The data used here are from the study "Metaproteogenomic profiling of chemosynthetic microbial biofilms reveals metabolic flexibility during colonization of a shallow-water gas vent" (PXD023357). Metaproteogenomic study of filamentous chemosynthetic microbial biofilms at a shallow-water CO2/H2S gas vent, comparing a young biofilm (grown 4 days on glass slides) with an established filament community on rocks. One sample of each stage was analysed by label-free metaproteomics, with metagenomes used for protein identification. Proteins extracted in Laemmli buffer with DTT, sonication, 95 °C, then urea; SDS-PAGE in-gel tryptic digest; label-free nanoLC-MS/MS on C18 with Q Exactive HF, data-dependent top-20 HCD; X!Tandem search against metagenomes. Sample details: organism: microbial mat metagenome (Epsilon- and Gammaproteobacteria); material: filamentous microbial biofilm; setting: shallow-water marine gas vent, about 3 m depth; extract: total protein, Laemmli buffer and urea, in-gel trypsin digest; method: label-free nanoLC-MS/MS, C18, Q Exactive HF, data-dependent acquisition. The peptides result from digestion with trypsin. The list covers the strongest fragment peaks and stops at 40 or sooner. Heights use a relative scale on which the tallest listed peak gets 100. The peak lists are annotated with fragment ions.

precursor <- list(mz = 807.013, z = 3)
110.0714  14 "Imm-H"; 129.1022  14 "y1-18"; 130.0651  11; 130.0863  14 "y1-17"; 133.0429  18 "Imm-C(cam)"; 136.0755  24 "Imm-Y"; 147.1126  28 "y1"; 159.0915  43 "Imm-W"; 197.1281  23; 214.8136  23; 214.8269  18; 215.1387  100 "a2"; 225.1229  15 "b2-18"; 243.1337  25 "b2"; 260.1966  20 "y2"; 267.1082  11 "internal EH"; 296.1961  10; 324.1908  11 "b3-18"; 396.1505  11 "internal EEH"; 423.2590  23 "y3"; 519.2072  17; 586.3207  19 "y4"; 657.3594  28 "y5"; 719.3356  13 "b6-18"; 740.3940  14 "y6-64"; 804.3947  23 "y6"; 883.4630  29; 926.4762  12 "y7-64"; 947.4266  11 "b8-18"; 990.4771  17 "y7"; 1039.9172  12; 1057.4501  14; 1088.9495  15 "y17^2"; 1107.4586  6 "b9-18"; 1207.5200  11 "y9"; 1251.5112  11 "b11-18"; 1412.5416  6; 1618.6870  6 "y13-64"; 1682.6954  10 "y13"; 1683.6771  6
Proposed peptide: ELVEEHPMC[Carbamidomethyl]SGC[Carbamidomethyl]WM[Oxidation]AYYIK
Estimated confidence: very high, 99%
Chemical formula: C106H155N25O32S4 | Theoretical neutral mass: 2418.0153 Da | Backbone bonds with an ion: 10 of 18 | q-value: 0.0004